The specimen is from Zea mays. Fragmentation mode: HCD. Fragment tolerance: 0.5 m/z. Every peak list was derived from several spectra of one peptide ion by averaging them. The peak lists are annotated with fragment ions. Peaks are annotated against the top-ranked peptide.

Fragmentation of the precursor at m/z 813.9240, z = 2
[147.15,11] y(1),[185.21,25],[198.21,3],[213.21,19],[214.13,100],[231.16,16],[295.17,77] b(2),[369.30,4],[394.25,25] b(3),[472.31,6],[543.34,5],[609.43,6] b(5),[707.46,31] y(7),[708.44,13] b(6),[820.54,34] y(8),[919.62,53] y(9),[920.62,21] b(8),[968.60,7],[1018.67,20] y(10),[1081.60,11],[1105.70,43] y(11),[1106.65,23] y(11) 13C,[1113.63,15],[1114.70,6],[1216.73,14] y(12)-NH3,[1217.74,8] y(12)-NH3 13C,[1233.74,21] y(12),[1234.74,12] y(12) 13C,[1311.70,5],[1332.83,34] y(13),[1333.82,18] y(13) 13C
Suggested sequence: FM(ox)VQSVVISDSLSAK
Assignment confidence: 0.99
Elemental formula: C71H119N17O24S; Theoretical neutral mass: 1625.8335 Da; Intensity explained: 67%; Cleavages seen: 8 of 14